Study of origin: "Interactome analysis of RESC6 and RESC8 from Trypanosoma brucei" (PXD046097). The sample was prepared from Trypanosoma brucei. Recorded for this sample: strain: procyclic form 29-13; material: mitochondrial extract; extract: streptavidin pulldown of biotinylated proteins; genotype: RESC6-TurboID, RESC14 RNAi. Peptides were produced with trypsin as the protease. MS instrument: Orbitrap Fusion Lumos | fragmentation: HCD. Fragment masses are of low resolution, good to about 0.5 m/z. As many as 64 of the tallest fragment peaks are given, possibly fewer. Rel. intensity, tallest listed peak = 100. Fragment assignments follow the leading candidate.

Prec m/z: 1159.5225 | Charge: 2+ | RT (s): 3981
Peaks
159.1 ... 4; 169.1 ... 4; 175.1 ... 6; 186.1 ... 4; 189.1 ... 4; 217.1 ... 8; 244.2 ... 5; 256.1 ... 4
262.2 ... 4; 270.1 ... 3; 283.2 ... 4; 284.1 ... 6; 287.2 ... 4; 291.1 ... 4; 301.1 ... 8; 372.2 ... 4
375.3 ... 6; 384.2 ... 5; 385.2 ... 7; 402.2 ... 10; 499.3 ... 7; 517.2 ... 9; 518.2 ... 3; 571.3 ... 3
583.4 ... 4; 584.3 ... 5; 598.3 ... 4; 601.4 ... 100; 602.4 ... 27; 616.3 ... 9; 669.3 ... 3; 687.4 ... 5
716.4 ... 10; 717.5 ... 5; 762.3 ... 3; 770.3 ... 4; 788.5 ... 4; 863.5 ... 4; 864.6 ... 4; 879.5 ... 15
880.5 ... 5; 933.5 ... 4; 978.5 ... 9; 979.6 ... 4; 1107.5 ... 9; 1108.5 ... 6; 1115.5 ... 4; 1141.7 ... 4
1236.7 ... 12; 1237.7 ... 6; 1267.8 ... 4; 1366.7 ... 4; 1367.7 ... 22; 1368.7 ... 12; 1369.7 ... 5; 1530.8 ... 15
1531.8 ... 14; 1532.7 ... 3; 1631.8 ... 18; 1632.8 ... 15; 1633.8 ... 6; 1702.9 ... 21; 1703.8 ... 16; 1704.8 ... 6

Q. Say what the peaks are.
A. 175.1 [y1], 189.1 [a2], 217.1 [b2], 244.2 [y2-H2O], 256.1 [b3-H2O], 262.2 [y2], 375.3 [y3], 384.2 [b4-H2O], 385.2 [b4-NH3], 402.2 [b4], 499.3 [b5-H2O], 517.2 [b5], 518.2 [b5 iso1], 583.4 [y5-H2O], 584.3 [y5-NH3], 598.3 [b6-H2O], 601.4 [y5], 602.4 [y5 iso1], 616.3 [b6], 669.3 [b7-H2O], 687.4 [b7], 716.4 [y6], 717.5 [y6 iso1], 770.3 [b8-H2O], 788.5 [b8], 879.5 [y7], 880.5 [y7 iso1], 933.5 [b9-H2O], 978.5 [y8], 979.6 [y8 iso1], 1107.5 [y9], 1108.5 [y9 iso1], 1236.7 [y10], 1237.7 [y10 iso1], 1367.7 [y11], 1368.7 [y11 iso1], 1530.8 [y12], 1531.8 [y12 iso1], 1631.8 [y13], 1632.8 [y13 iso1], 1702.9 [y14], 1703.8 [y14 iso1]

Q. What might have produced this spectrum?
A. {"DTGQDVATYMEEVYDPELSR": "99%"}

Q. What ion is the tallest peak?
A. The ion y5 gives the peak at m/z 601.4; it corresponds to the last 5 residues (PELSR), charge 1+.

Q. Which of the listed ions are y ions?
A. y1, y2, y3, y5, y6, y7, y8, y9, y10, y11, y12, y13 and y14.

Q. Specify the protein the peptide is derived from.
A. Uncharacterized protein (Tb05.27M3.150, Q57Z79), residues 136 to 155.

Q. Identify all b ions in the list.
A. b2, b4, b5, b6, b7 and b8.